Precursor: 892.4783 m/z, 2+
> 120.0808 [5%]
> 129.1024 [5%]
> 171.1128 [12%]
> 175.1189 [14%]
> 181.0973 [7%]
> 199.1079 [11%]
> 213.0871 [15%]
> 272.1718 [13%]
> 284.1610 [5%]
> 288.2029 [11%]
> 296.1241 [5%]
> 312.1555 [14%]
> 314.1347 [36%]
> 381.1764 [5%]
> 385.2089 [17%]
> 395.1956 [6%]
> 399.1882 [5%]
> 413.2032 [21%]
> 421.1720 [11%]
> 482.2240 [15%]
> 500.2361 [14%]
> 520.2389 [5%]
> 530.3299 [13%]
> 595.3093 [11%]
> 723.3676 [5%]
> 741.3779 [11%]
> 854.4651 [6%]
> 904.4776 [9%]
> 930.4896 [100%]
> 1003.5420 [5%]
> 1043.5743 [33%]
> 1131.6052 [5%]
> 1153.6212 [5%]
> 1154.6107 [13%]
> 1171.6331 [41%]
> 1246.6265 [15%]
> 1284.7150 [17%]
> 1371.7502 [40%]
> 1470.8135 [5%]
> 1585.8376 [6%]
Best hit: TPDVSIQLPSTDLEIR [99%]
Mods: none
Molecular formula: C77H130N20O28
Calculated monoisotopic mass: 1782.9363 Da
Mass error: +3.2 ppm
Share of listed intensity explained: 86%
Backbone bonds with an ion: 10 of 15
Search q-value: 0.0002
Neutral mass: 1782.942 Da
Annotation: 930.49 [y8+], 1171.63 [y10+], 1371.75 [y12+], 314.13 [b3+], 1043.57 [y9+], 413.20 [b4+], 1284.72 [y11+], 385.21 [a4+], 213.09 [int(PD)], 482.22 [b5-H2O+], 175.12 [y1+], 500.24 [b5+], 312.16 [int(PDV)], 530.33 [y4+], 1154.61 [y10-NH3+], 171.11 [a2+], 199.11 [b2+], 288.20 [y2+], 741.38 [b7+], 595.31 [b6-H2O+], 181.10 [b2-H2O+], 1585.84 [y14+], 854.47 [b8+], 395.20 [b4-H2O+], 723.37 [b7-H2O+], 296.12 [b3-H2O+], 1153.62 [y10-H2O+], 1470.81 [y13+], 399.19 [int(PDVS)]

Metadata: Experimental condition: strain: H9c2. Proteins were cut into peptides with trypsin. Fragmentation method: HCD.